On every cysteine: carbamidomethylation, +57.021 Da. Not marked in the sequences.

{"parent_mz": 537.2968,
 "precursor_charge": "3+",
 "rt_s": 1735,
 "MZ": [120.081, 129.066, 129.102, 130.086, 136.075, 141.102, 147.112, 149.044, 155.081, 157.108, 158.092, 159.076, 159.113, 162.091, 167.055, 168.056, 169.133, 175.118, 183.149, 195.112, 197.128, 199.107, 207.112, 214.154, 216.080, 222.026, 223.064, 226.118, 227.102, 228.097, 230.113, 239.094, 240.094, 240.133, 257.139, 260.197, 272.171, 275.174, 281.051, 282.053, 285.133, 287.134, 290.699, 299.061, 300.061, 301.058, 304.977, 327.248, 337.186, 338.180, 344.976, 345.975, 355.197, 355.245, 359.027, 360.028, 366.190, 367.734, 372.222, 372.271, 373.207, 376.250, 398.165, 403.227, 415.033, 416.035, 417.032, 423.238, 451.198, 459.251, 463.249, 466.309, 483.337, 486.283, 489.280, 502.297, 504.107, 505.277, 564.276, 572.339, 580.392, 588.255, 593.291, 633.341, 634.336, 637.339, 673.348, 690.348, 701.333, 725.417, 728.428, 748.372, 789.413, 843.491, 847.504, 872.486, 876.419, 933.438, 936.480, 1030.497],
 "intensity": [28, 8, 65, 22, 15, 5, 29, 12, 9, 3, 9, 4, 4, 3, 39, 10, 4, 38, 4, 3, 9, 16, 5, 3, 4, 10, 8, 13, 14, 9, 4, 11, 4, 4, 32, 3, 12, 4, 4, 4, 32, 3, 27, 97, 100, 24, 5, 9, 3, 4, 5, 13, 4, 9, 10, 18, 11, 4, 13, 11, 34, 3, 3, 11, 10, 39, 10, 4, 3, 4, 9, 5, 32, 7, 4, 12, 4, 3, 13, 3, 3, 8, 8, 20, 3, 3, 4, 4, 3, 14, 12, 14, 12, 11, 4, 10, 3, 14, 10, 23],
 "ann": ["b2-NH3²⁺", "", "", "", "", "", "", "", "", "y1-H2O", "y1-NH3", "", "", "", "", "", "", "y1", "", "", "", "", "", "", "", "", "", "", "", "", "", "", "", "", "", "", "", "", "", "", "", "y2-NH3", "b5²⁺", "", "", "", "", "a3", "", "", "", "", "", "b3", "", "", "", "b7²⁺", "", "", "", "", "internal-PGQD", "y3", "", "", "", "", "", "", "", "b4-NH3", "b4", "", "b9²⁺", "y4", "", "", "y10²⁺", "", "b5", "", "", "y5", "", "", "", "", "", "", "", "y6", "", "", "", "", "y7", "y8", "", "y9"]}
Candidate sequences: {"RVVKPPGQDMVVER": 0.99}
Formula: C69H120N22O20S | Theoretical neutral mass: 1608.8770 Da | Share of listed intensity explained: 22% | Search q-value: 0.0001 | From protein: Coiled-coil domain-containing protein 138 (Ccdc138, Q0VF22) | Residues: 4-17 | Species: Mus musculus | Observed mass: 1608.869 Da

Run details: This sample is of Mus musculus origin. Enzyme used for proteolysis: trypsin. The fragmentation method was HCD, and the measurements were made on Q Exactive HF.